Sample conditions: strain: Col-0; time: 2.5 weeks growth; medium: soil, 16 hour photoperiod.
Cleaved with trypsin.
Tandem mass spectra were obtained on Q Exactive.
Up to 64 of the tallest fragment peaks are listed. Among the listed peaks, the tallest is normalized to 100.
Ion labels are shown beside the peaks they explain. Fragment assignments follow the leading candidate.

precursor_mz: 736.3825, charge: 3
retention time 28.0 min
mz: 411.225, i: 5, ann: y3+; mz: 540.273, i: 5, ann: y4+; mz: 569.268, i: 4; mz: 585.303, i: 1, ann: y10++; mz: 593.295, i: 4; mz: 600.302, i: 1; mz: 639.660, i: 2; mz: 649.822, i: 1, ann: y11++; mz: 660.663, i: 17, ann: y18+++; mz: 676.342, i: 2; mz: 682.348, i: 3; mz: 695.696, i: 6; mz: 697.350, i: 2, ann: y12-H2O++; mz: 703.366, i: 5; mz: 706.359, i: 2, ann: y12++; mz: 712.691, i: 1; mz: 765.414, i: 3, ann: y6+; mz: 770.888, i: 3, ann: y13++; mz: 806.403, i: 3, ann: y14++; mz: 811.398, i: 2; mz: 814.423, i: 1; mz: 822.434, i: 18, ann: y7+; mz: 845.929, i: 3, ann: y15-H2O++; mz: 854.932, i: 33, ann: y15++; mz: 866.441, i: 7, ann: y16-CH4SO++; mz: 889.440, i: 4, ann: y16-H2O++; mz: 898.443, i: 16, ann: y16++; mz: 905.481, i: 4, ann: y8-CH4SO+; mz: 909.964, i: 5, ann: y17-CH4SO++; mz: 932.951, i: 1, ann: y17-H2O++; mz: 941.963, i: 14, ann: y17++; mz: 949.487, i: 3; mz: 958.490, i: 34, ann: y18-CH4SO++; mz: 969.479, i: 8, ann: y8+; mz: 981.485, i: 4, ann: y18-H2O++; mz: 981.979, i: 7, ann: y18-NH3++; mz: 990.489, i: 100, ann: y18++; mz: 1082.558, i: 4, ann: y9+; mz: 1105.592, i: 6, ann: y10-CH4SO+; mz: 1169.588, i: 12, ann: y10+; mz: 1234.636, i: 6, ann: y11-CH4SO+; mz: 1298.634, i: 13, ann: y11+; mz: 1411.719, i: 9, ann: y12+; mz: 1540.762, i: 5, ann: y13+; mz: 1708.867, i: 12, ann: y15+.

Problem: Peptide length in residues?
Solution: 20 residues in total.

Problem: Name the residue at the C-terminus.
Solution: The residue is lysine (K).

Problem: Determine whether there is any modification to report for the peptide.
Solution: Yes. What should be reported: oxidation on M13.

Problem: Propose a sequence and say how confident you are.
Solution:
- VKPSSPAELESLM[Oxidation]GPKEYTK (99%)